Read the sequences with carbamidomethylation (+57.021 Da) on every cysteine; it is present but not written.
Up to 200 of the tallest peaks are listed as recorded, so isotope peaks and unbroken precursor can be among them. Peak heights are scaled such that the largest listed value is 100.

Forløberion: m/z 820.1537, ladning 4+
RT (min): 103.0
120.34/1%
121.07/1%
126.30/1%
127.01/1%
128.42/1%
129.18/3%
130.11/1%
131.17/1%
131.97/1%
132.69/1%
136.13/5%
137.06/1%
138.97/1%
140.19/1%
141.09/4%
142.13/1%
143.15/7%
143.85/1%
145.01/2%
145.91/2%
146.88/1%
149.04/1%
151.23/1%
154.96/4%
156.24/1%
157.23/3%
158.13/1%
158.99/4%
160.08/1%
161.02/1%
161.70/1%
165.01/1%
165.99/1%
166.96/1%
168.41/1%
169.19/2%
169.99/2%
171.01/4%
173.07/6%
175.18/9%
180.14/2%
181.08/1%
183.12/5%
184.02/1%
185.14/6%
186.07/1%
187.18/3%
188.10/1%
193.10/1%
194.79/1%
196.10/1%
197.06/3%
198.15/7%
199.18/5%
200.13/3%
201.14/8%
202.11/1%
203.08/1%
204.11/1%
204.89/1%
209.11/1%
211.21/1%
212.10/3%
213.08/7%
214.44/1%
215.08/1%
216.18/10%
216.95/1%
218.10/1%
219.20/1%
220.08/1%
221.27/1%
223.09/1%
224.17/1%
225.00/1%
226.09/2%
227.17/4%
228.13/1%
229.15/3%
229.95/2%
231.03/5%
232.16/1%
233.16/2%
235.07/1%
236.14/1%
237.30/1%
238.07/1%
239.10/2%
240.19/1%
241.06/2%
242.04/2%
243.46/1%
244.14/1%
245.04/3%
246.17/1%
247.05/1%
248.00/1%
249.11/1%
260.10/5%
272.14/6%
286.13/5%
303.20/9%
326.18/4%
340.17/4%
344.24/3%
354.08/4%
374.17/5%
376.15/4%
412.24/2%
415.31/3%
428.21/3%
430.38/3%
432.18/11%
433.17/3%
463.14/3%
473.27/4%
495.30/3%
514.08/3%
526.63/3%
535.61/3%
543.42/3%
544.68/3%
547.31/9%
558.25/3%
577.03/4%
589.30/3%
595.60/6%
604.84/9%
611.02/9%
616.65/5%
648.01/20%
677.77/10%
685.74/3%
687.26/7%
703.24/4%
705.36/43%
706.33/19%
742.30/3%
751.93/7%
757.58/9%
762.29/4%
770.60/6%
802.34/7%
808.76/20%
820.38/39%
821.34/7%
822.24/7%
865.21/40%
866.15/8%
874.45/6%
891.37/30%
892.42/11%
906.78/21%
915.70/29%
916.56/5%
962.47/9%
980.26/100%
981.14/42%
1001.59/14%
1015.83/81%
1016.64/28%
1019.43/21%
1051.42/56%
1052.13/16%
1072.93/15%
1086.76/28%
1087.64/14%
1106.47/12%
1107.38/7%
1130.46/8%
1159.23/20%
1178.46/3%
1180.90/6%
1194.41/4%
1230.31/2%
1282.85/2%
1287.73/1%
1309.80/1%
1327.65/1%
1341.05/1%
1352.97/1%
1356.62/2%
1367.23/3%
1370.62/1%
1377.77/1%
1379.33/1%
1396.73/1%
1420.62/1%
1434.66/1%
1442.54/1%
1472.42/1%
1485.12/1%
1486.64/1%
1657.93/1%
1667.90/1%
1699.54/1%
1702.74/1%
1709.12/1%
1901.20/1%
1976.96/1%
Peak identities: 175.18 (y1 +R), 303.20 (y2 +Q), 432.18 (y3 +E), 547.31 (y4 +D), 705.36 (y6 +GT), 891.37 (y8 +AD), 1019.43 (y10 +GA), 1106.47 (y11 +S), 589.30 (y12^2 +A), 227.17 (b2 +LL), 751.93 (b12^2), 808.76 (b13^2 +L), 865.21 (b14^2 +I), 915.70 (b15^2 +T), 611.02 (b15^3), 980.26 (b16^2 +E), 1015.83 (b17^2 +A), 1051.42 (b18^2 +A), 1086.76 (b19^2 +A), 286.13 (y2-17), 687.26 (y6-18), 802.34 (y7-18), 874.45 (y8-17), 757.58 (y22-18^3), 906.78 (b15-18^2), 648.01 (b16-18^3 or b16-17^3), 962.47 (y9 or a8), 136.13 (immonium Y), 433.17 (y3 M+1), 706.33 (y6 M+1), 892.42 (y8 M+1), 1107.38 (y11 M+1)
Suggested sequence: LLYDRAEEQIRDLITEAAASGAADGTDEQR
Certainty: confident
Other possibilities: none
Molecular formula: C136H221N41O53
Share of listed intensity explained: 54%
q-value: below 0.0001
Protein match: PgPepO oligopeptidase Metallo peptidase MEROPS family M13 (MSMEI_0227, I7FCS2)
Position in protein: 59-88
Taxon: Mycolicibacterium smegmatis
Measured neutral mass: 3276.586 Da
Order taken from the database: Y3-D12, G21-A22, A23-D24, G25-T26

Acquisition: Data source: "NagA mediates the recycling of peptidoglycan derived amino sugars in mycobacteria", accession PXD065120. Origin (species): Mycolicibacterium smegmatis. Sample details: material: whole cells; medium: Middlebrook 7H9; time: mid-exponential phase (OD600 0.8); genotype: nagA deletion mutant. Enzymatic digestion was performed using trypsin. Analysis was carried out on Orbitrap Fusion. The fragment scans are low resolution (about ±0.5 m/z).